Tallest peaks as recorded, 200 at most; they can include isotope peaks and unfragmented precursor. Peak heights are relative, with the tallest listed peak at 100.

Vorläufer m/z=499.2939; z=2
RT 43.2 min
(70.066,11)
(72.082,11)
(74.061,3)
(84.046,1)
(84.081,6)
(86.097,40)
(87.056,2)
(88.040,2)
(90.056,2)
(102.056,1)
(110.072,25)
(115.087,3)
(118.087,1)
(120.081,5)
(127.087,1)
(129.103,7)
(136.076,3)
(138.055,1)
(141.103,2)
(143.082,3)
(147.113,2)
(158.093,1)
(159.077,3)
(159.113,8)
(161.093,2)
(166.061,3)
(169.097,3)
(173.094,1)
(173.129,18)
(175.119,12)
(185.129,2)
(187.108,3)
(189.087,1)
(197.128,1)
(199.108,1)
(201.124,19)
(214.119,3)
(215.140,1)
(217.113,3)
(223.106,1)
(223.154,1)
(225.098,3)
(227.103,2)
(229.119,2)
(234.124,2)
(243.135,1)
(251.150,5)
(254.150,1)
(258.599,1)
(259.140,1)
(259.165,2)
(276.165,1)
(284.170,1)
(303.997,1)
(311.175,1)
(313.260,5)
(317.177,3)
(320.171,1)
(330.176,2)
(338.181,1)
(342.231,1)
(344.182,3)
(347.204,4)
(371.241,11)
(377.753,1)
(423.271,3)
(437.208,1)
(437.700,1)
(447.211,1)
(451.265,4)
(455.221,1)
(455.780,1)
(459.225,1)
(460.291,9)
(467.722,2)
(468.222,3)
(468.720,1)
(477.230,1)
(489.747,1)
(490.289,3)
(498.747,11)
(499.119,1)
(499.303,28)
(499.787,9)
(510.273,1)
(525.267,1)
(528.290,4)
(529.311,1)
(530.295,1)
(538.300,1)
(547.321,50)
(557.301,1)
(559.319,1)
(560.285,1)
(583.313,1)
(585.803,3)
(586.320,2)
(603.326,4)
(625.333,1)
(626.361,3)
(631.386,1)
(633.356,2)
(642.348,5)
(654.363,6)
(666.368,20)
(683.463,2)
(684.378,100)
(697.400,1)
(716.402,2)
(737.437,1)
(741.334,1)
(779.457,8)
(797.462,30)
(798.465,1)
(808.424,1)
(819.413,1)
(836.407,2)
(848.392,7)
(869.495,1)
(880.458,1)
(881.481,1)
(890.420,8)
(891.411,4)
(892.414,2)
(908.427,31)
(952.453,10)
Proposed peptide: SLIHSIATR
Certainty: secure, 99%
Formula: C43H76N14O13
Theoretical neutral mass: 996.5716 Da
Precursor mass error: +1.6 ppm
Explained intensity: 55%
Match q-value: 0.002
Organism: Homo sapiens
Ion assignments: 175.119 = y(1) | 276.165 = y(2) | 347.204 = y(3) | 460.291 = y(4) | 547.321 = y(5) | 684.378 = y(6) | 797.462 = y(7) | 455.780 = y(8)²⁺ | 201.124 = b(2) | 451.265 = b(4) | 538.300 = b(5) | 158.093 = y(1)-NH3 | 259.140 = y(2)-NH3 | 330.176 = y(3)-NH3 | 529.311 = y(5)-H2O | 530.295 = y(5)-NH3 | 666.368 = y(6)-H2O | 779.457 = y(7)-H2O | 173.129 = a(2) | 423.271 = a(4) | 490.289 = p-H2O²⁺ | 173.094 = AT internal | 185.129 = IA internal | 223.154 = IH-CO internal | 225.098 = HS internal | 251.150 = IH internal | 320.171 = IHS-H2O internal | 338.181 = IHS internal | 74.061 = immonium T | 86.097 = immonium L/I | 110.072 = immonium H | 798.465 = y(7) M+1

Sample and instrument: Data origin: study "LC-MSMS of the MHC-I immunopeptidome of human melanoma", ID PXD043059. Derived from Homo sapiens. Recorded for this sample: extract: MHC class I immunoprecipitated peptides. Data were acquired on peptides that had not been treated with a protease. The data come from orbitrap.